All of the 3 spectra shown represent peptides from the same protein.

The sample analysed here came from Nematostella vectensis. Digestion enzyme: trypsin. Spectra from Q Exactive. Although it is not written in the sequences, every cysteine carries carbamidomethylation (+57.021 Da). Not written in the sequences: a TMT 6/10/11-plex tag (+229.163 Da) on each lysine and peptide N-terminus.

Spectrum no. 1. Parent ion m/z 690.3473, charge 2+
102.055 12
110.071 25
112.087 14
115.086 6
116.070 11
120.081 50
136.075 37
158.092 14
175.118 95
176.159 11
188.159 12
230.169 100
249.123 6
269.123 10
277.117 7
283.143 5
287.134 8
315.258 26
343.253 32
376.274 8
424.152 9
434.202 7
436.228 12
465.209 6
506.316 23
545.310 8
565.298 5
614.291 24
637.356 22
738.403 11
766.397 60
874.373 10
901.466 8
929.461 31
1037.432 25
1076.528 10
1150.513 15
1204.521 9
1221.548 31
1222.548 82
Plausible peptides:
#1 LYMEYFER [near certain, 99%]
Ion assignments: 230.169 -> cleaved tag, 175.118 -> y1, 766.397 -> b4, 120.081 -> immonium F, 136.075 -> immonium Y, 343.253 -> b1, 929.461 -> b5, 315.258 -> a1, 1037.432 -> y7, 614.291 -> y4, 506.316 -> b2, 637.356 -> b3, 158.092 -> y1-NH3, 112.087 -> immonium R-NH3, 102.055 -> immonium E, 738.403 -> a4, 874.373 -> y6, 1076.528 -> b6, 424.152 -> internal YME, 287.134 -> y2-NH3, 901.466 -> a5, 434.202 -> y3-NH3, 277.117 -> internal FE, 249.123 -> internal FE-CO

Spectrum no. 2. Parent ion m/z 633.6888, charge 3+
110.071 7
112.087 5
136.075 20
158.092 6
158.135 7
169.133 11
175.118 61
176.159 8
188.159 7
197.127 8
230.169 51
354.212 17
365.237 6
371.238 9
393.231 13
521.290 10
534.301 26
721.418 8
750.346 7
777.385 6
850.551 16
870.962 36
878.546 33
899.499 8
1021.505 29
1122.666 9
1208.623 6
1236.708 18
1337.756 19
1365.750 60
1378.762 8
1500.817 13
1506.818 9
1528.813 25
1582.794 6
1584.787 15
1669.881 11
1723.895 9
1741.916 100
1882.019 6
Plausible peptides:
#1 YQKPFNEYPVR [near certain, 99%]
Ion assignments: 175.118 -> y1, 1365.750 -> b7, 230.169 -> cleaved tag, 878.546 -> b3, 1021.505 -> y8, 534.301 -> y4, 1528.813 -> b8, 136.075 -> immonium Y, 1337.756 -> a7, 1236.708 -> b6, 354.212 -> y3-NH3, 850.551 -> a3, 1500.817 -> a8, 393.231 -> b1, 169.133 -> internal PV-CO, 521.290 -> b2, 1506.818 -> y10, 1122.666 -> b5, 371.238 -> y3, 1378.762 -> y9, 197.127 -> internal PV, 365.237 -> a1, 158.092 -> y1-NH3, 777.385 -> y6, 112.087 -> immonium R-NH3

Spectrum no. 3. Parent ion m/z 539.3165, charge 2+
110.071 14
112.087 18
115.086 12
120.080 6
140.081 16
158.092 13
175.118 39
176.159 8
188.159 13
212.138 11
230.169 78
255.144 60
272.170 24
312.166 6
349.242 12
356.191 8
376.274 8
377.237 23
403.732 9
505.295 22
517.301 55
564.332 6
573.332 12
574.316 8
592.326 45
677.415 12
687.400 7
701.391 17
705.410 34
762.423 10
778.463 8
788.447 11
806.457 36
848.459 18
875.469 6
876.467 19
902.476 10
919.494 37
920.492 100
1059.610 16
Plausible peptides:
#1 FQSLTPR [near certain, 99%]
Ion assignments: 230.169 -> cleaved tag, 255.144 -> y2-NH3, 592.326 -> b3, 175.118 -> y1, 806.457 -> b5, 705.410 -> b4, 272.170 -> y2, 377.237 -> b1, 505.295 -> b2, 112.087 -> immonium R-NH3, 701.391 -> y6, 158.092 -> y1-NH3, 349.242 -> a1, 677.415 -> a4, 573.332 -> y5, 788.447 -> b5-H2O, 574.316 -> b3-H2O, 778.463 -> a5, 356.191 -> y3-NH3, 687.400 -> b4-H2O, 120.080 -> immonium F, 564.332 -> a3

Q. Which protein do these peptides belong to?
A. ZP domain-containing protein (NEMVEDRAFT_v1g212811, A7SIJ8).

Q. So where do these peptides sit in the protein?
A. FQSLTPR (288-294), LYMEYFER (592-599), YQKPFNEYPVR (714-724).

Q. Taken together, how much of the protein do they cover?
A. 26 of 918 residues covered (3%).